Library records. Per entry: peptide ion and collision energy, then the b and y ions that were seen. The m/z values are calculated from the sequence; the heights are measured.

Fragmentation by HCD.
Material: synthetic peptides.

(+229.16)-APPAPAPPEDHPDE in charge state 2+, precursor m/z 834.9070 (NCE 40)
[148.0604,30] <y1>,
[263.0874,220] <y2>,
[301.2073,999] <b1>,
[360.1401,599] <y3>,
[398.2601,430] <b2>,
[468.1907,40] <y8 2+>,
[495.3128,60] <b3>,
[497.1991,160] <y4>,
[566.3500,579] <b4>,
[612.2260,50] <y5>,
[663.4027,120] <b5>,
[734.4398,509] <b6>,
[838.3214,130] <y7>,
[935.3741,280] <y8>,
[1057.5880,40] <b9>,
[1103.4640,60] <y10>,
[1172.6149,90] <b10>

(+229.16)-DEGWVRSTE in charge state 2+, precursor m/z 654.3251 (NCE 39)
[148.0604,350] <y1>,
[249.1081,330] <y2>,
[345.1971,939] <b1>,
[474.2397,410] <b2>,
[486.7587,470] <b6 2+>,
[492.2412,150] <y4>,
[530.2747,110] <b7 2+>,
[531.2612,779] <b3>,
[580.7985,100] <b8 2+>,
[591.3097,90] <y5>,
[717.3405,999] <b4>,
[777.3890,40] <y6>,
[816.4089,310] <b5>,
[834.4105,450] <y7>,
[963.4531,539] <y8>

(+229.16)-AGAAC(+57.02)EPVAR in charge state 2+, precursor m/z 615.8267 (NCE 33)
[175.1190,699] <y1>,
[246.1561,70] <y2>,
[301.2073,280] <b1>,
[358.2288,80] <b2>,
[429.2659,170] <b3>,
[442.2773,949] <y4>,
[500.3030,130] <b4>,
[571.3198,70] <y5>,
[660.3337,190] <b5>,
[731.3505,50] <y6>,
[789.3763,999] <b6>,
[802.3876,140] <y7>,
[873.4247,60] <y8>,
[930.4462,240] <y9>,
[985.4974,180] <b8>,
[1056.5345,170] <b9>

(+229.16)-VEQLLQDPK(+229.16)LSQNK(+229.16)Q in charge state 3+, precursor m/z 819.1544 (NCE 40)
[147.0764,100] <y1>,
[329.2386,430] <b1>,
[458.2812,440] <b2>,
[504.3343,100] <y2>,
[586.3398,619] <b3>,
[618.3773,140] <y3>,
[652.4086,40] <y7 2+>,
[699.4238,480] <b4>,
[700.9349,999] <y8 2+>,
[746.4358,90] <y4>,
[755.4557,60] <b9 2+>,
[812.5079,240] <b5>,
[833.4678,210] <y5>,
[940.5665,130] <b6>,
[946.5519,150] <y6>,
[1055.5934,470] <b7>,
[1400.8625,70] <y8>

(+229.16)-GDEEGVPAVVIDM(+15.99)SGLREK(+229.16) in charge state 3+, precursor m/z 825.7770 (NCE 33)
[376.2757,250] <y1>,
[402.2186,375] <b2>,
[531.2612,125] <b3>,
[533.2999,749] <y7 2+>,
[660.3038,125] <b4>,
[717.3253,250] <b5>,
[816.3937,999] <b6>,
[830.4687,375] <y13 2+>,
[984.4836,125] <b8>,
[1083.5520,125] <b9>,
[1410.7314,125] <b12>

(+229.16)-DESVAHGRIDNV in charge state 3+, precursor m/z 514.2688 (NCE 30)
[118.0863,411] <y1>,
[232.1292,59] <y2>,
[345.1971,176] <b1>,
[405.7145,999] <y7 2+>,
[434.7217,235] <b6 2+>,
[441.2330,382] <y8 2+>,
[463.2325,176] <b7 2+>,
[474.2397,294] <b2>,
[490.7672,29] <y9 2+>,
[534.2833,59] <y10 2+>,
[541.2830,88] <b8 2+>,
[561.2718,852] <b3>,
[597.8251,29] <b9 2+>,
[598.8046,29] <y11 2+>,
[616.3413,59] <y5>,
[655.3386,235] <b10 2+>,
[660.3402,764] <b4>,
[673.3628,705] <y6>,
[712.3600,382] <b11 2+>,
[731.3773,705] <b5>,
[810.4217,382] <y7>,
[881.4588,176] <y8>

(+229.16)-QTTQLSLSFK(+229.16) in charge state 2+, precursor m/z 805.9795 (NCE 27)
[358.2288,989] <b1>,
[376.2757,899] <y1>,
[459.2765,400] <b2>,
[523.3442,539] <y2>,
[560.3242,320] <b3>,
[610.3762,839] <y3>,
[688.3827,589] <b4>,
[723.4603,340] <y4>,
[801.4668,829] <b5>,
[810.4922,999] <y5>,
[888.4988,400] <b6>,
[923.5764,579] <y6>,
[1001.5829,240] <b7>,
[1051.6349,130] <y7>,
[1088.6149,270] <b8>,
[1152.6826,380] <y8>,
[1235.6833,300] <b9>,
[1253.7302,719] <y9>

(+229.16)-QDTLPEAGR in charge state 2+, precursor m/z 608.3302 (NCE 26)
[175.1190,240] <y1>,
[303.1775,999] <y3>,
[358.2288,270] <b1>,
[473.2557,909] <b2>,
[529.2729,230] <y5>,
[574.3034,140] <b3>,
[642.3569,110] <y6>,
[687.3875,589] <b4>,
[743.4046,819] <y7>,
[858.4316,290] <y8>,
[913.4828,889] <b6>,
[984.5200,140] <b7>,
[1041.5414,190] <b8>

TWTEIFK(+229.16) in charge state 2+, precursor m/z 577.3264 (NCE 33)
[288.1343,529] <b2>,
[376.2757,360] <y1>,
[389.1819,80] <b3>,
[518.2245,60] <b4>,
[523.3442,999] <y2>,
[631.3086,10] <b5>,
[636.4282,420] <y3>,
[765.4708,240] <y4>,
[866.5185,549] <y5>

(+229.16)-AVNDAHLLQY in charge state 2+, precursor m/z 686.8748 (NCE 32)
[310.1397,30] <y2>,
[400.2757,10] <b2>,
[419.2245,999] <b6 2+>,
[423.2238,10] <y3>,
[475.7665,430] <b7 2+>,
[514.3187,10] <b3>,
[532.3085,180] <b8 2+>,
[596.3378,120] <b9 2+>,
[629.3456,260] <b4>,
[673.3668,10] <y5>,
[700.3827,659] <b5>,
[744.4039,10] <y6>,
[837.4417,220] <b6>,
[950.5257,80] <b7>,
[1063.6097,40] <b8>

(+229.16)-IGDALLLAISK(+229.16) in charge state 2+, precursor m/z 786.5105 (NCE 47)
[343.2543,190] <b1>,
[376.2757,200] <y1>,
[400.2757,90] <b2>,
[463.3078,310] <y2>,
[515.3027,999] <b3>,
[576.3918,120] <y3>,
[586.3398,500] <b4>,
[647.4290,130] <y4>,
[699.4238,500] <b5>,
[760.5130,70] <y5>,
[812.5079,280] <b6>,
[873.5970,30] <y6>,
[925.5920,110] <b7>,
[996.6291,60] <b8>

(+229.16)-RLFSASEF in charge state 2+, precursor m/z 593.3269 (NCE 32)
[166.0863,360] <y1>,
[295.1288,40] <y2>,
[367.2315,70] <b4 2+>,
[382.1609,40] <y3>,
[386.2713,60] <b1>,
[402.7501,100] <b5 2+>,
[446.2661,300] <b6 2+>,
[499.3554,20] <b2>,
[510.7874,999] <b7 2+>,
[646.4238,50] <b3>,
[733.4558,60] <b4>,
[804.4929,160] <b5>,
[891.5250,180] <b6>,
[1020.5676,210] <b7>

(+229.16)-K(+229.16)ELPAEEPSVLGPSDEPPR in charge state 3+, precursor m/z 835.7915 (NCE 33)
[175.1190,230] <y1>,
[272.1717,60] <y2>,
[294.2177,50] <b1 2+>,
[358.7390,609] <b2 2+>,
[369.2245,999] <y3>,
[399.1931,60] <y7 2+>,
[415.2810,380] <b3 2+>,
[427.7038,10] <y8 2+>,
[463.8074,160] <b4 2+>,
[498.2671,559] <y4>,
[499.3260,300] <b5 2+>,
[563.8472,609] <b6 2+>,
[587.4281,150] <b1>,
[613.2940,50] <y5>,
[628.3685,619] <b7 2+>,
[676.8950,210] <b8 2+>,
[700.3260,70] <y6>,
[716.4707,350] <b2>,
[720.4109,260] <b9 2+>,
[769.9451,60] <b10 2+>,
[797.3788,220] <y7>,
[826.4872,30] <b11 2+>,
[829.5547,320] <b3>,
[854.4003,569] <y8>,
[854.9979,10] <b12 2+>,
[926.6075,20] <b4>,
[967.4843,370] <y9>,
[997.6447,100] <b5>,
[1066.5527,80] <y10>,
[1126.6873,170] <b6>,
[1153.5848,120] <y11>,
[1250.6376,320] <y12>,
[1255.7299,190] <b7>,
[1379.6802,40] <y13>,
[1439.8146,30] <b9>,
[1508.7228,20] <y14>,
[1538.8831,20] <b10>,
[1579.7599,10] <y15>,
[1676.8126,60] <y16>

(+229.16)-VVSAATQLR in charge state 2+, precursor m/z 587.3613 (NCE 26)
[175.1190,539] <y1>,
[288.2030,190] <y2>,
[329.2386,709] <b1>,
[428.3070,340] <b2>,
[515.3391,110] <b3>,
[517.3093,40] <y4>,
[657.4133,280] <b5>,
[659.3835,120] <y6>,
[746.4155,440] <y7>,
[758.4610,270] <b6>,
[845.4839,999] <y8>,
[886.5195,360] <b7>,
[999.6036,250] <b8>